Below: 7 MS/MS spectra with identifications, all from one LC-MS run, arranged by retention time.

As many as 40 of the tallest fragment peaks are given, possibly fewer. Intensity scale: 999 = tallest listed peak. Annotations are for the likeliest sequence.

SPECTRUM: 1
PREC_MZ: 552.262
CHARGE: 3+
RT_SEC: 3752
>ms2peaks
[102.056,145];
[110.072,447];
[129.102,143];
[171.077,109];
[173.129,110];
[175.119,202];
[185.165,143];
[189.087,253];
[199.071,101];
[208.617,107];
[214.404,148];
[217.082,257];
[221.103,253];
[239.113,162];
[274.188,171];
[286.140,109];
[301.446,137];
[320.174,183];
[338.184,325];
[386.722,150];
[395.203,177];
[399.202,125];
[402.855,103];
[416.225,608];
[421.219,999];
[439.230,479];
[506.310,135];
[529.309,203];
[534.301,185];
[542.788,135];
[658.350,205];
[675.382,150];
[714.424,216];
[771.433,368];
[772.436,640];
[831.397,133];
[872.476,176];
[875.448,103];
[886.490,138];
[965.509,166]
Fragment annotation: y1 +R at 175.119 | y4 +PSG at 416.225 | y4²⁺ at 208.617 | y5 +L at 529.309 | y6 +E at 658.350 | y7 +L at 771.433 | y8 +T at 872.476 | y4-NH3 at 399.202 | imm(E) at 102.056 | imm(H) at 110.072
Assignment: QDESEGHTLELPSGR (0.90)
Modified residues: none
Bonds covered: 6 of 14
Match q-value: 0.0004

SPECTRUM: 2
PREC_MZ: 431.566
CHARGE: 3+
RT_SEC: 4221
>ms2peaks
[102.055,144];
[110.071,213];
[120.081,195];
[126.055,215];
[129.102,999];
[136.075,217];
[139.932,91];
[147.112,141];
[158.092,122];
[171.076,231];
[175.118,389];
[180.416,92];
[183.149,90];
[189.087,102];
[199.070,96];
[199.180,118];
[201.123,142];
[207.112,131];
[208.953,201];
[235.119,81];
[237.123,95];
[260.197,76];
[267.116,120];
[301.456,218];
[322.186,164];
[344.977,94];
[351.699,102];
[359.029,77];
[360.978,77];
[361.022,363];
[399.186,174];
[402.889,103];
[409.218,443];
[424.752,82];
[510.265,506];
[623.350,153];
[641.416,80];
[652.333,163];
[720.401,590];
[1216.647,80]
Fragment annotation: y1 +R at 175.118 | y2 +F at 322.186 | y3 +S at 409.218 | y4 +T at 510.265 | y5 +L at 623.350 | y6 +P at 720.401 | y7²⁺ +K at 424.752 | y1-NH3 at 158.092 | y6-H2O²⁺ at 351.699 | b2-H2O at 199.070 | b6-H2O at 652.333 | a1 at 102.055 | a2 at 189.087 | imm(F) at 120.081
Assignment: ESDIKPLTSFR (0.99)
Modified residues: none
Bonds covered: 7 of 10
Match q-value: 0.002

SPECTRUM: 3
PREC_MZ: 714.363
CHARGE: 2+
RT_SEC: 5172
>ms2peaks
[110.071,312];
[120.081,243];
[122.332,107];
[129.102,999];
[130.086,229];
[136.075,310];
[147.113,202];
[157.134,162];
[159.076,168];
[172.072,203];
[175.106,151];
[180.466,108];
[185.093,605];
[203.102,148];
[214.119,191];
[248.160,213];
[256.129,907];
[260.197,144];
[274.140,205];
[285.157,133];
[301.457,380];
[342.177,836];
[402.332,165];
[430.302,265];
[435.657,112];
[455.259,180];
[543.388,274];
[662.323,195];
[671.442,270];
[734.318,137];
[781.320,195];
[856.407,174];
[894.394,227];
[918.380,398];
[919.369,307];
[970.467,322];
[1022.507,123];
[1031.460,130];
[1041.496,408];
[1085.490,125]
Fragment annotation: y1 +K at 147.113 | y2 +T at 248.160 | y8 at 970.467 | y9 +A at 1041.496 | b2 +TT at 203.102 | b3 +A at 274.140 | y1-H2O at 129.102 | y1-NH3 at 130.086 | b2-H2O at 185.093 | b3-H2O at 256.129 | a2 at 175.106 | imm(Y) at 136.075
Assignment: TTAIANSMNYLTK (0.99)
Modified residues: none
Bonds covered: 6 of 12
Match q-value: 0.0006

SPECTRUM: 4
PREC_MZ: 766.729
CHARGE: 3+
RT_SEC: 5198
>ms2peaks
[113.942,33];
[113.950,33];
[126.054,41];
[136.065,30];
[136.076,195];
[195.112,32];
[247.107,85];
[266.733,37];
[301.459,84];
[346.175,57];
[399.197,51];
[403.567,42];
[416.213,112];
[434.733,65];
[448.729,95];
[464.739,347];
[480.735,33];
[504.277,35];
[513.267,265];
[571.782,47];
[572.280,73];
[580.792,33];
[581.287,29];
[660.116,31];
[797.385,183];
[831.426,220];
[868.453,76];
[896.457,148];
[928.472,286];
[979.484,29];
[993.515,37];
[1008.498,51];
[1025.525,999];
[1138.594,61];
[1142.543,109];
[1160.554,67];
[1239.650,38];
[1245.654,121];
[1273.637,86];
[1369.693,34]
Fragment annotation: y4 at 504.277 | y7 +PTE at 831.426 | y7²⁺ at 416.213 | y8 +P at 928.472 | y8²⁺ at 464.739 | y9 +P at 1025.525 | y9²⁺ at 513.267 | y10 +L at 1138.594 | y11 +T at 1239.650 | b5 at 572.280 | b7 +PQ at 797.385 | b7²⁺ at 399.197 | b8 +V at 896.457 | b8²⁺ at 448.729 | b10 +YT at 1160.554 | b10²⁺ at 580.792 | b11 +L at 1273.637 | y9-NH3 at 1008.498 | b10-H2O at 1142.543 | b10-H2O²⁺ at 571.782 | a11 at 1245.654 | int. PP at 195.112 | imm(Y) at 136.076
Assignment: GQTREPQVYTLPPPTEELSR (0.90)
Modified residues: none
Bonds covered: 9 of 19
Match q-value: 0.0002

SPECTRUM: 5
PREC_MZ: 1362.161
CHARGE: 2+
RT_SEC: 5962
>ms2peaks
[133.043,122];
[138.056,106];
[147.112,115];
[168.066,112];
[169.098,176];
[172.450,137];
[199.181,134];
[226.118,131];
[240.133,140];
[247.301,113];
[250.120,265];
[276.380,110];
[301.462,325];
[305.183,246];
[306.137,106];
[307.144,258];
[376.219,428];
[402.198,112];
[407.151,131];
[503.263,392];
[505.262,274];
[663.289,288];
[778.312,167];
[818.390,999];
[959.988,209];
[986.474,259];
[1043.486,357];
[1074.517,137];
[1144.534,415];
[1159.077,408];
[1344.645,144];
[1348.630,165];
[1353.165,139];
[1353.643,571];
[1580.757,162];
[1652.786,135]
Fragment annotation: y1 +K at 147.112 | y3 +GT at 305.183 | y4 +A at 376.219 | y5 +E at 505.262 | y8 +PSE at 818.390 | y10 +PA at 986.474 | y11 +G at 1043.486 | y12 +T at 1144.534 | y19²⁺ at 959.988 | y23²⁺ at 1159.077 | b3 +NYE at 407.151 | b9 at 1074.517 | a2 at 250.120 | precursor-H2O²⁺ at 1353.165 | precursor-NH3²⁺ at 1353.643 | int. PA at 169.098 | int. GPA at 226.118
Assignment: NYEPSVDRLTFSAVTGPAPSEEAGTK (0.90)
Modified residues: none
Bonds covered: 11 of 25
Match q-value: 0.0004
Organism: Sus scrofa

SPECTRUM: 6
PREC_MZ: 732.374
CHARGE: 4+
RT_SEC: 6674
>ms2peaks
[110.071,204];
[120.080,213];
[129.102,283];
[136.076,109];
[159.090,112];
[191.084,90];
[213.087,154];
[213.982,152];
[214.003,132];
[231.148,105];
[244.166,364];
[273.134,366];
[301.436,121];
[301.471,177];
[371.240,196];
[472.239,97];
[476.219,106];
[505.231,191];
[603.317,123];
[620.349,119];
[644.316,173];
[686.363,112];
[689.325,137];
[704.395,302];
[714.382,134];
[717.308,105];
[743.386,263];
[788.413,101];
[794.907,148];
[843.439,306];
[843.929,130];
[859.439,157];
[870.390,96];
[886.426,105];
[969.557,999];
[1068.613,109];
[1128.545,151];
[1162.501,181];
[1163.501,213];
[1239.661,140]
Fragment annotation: y3 +PVR at 371.240 | y8 at 969.557 | y9 +V at 1068.613 | y11²⁺ +GN at 620.349 | y14²⁺ +DSF at 794.907 | y15²⁺ +P at 843.439 | b4 at 476.219 | b6 +PL at 686.363 | b8 +EA at 886.426 | b10 +QN at 1128.545 | a2 at 191.084 | imm(F) at 120.080
Assignment: SMKEPLEAQNIPDSFGNVPLEMKPVR (0.90)
Modified residues: none
Bonds covered: 10 of 25
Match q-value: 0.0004
Organism: Sus scrofa

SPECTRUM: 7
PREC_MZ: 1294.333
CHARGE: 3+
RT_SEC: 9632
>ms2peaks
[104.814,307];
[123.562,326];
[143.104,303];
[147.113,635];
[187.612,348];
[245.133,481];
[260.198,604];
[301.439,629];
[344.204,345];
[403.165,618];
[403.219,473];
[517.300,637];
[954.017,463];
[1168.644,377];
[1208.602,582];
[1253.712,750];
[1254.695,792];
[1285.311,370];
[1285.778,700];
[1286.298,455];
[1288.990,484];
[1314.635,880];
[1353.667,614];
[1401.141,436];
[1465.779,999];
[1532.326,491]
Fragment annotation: y1 +K at 147.113 | y2 +L at 260.198 | y5 +AGE at 517.300 | y22²⁺ at 1208.602 | y24²⁺ +PD at 1314.635 | b2 +ML at 245.133 | b3 +V at 344.204 | b11 at 1253.712 | b13 +PD at 1465.779 | b17²⁺ at 954.017 | b24²⁺ at 1353.667
Assignment: MLVVLLQANRDPDGRIDEAQVEQDAQALFQAGELK (0.90)
Modified residues: none
Bonds covered: 9 of 34
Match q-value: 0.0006

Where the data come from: The sample was obtained from Sus scrofa domesticus. Digestion: trypsin. Run on Q Exactive HF, fragmented with HCD.